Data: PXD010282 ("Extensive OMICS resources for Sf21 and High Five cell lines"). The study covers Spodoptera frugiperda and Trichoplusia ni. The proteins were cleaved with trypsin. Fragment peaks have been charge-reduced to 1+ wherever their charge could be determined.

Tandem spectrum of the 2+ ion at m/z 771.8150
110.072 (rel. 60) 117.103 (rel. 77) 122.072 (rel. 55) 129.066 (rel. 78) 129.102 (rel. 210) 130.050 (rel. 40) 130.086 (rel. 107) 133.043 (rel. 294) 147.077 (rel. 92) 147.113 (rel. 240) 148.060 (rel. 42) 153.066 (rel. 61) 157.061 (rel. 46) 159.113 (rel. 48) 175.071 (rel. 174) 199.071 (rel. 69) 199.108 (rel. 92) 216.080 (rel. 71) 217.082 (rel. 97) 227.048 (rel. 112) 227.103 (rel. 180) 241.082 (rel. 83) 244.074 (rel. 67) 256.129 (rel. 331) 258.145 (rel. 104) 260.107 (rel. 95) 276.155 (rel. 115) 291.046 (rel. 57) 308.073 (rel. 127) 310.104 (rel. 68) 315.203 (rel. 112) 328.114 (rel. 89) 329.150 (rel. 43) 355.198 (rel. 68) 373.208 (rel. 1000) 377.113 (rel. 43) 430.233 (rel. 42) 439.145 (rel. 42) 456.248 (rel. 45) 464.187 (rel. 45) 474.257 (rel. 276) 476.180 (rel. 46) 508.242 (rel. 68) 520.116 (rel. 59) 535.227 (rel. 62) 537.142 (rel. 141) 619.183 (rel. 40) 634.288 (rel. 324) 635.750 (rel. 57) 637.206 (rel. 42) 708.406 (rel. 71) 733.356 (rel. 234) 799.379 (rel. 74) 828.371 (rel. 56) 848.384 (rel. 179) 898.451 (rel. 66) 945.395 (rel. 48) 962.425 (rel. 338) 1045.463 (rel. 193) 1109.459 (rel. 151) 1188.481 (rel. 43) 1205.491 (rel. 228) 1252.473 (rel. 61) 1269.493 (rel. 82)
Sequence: SSVC(+57.02)M(+15.99)NDVC(+57.02)TPEK - secure, 99%
Formula: C59H99N17O25S3
Theoretical neutral mass: 1541.6160 Da
Mass error: -0.4 ppm
Bonds covered: 11 of 12
Stretches of unproven order: none
Assignments: 373.208 = y3, 962.425 = y8, 256.129 = b3-H2O, 634.288 = y5, 133.043 = immonium C(cam), 474.257 = y4, 147.113 = y1, 733.356 = y6, 1205.491 = y10-CH4SO, 129.102 = y1-H2O, 1045.463 = y9-CH4SO, 227.103 = int PE, 848.384 = y7, 175.071 = b2, 1109.459 = y9, 537.142 = int C(+57.02)M(+15.99)ND, 308.073 = int C(+57.02)M(+15.99), 276.155 = y2, 130.086 = y1-NH3, 258.145 = y2-H2O, 260.107 = int VC(+57.02), 199.108 = int TP, 147.077 = a2, 1269.493 = y10, 355.198 = y3-H2O, 1252.473 = y10-NH3, 945.395 = y8-NH3, 157.061 = b2-H2O, 476.180 = int M(+15.99)NDV, 456.248 = y4-H2O, 377.113 = int M(+15.99)ND